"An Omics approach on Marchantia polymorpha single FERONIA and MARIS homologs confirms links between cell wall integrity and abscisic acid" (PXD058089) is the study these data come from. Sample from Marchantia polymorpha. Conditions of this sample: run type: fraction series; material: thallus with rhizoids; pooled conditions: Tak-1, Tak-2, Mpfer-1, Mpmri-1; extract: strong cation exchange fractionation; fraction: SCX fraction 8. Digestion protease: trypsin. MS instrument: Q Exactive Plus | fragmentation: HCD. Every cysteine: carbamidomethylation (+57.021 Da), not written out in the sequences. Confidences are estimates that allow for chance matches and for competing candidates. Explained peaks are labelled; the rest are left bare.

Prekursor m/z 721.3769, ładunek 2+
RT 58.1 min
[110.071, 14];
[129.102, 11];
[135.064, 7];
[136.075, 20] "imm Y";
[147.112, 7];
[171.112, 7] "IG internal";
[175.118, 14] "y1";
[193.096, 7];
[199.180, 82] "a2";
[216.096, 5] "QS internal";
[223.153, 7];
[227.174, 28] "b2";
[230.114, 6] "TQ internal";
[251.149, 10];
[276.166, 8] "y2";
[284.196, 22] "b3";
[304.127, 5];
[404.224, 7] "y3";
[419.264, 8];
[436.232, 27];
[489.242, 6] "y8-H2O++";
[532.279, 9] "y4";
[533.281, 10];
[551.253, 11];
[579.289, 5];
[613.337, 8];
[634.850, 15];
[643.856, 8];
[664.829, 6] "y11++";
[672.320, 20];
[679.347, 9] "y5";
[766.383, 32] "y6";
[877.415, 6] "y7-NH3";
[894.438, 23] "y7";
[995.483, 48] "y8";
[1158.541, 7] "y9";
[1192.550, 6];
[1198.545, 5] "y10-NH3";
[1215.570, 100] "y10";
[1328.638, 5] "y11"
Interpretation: IIGYTQSFQQTR, probability 99%
Elemental formula: C64H100N18O20
Calculated mass: 1440.7361 Da
Precursor mass error: +2.2 ppm
Intensity explained: 71%
Protein match: Uncharacterized protein (AXG93_4347s1020, A0A176WNI7)
Location: 540-551
Protein's organism: Marchantia polymorpha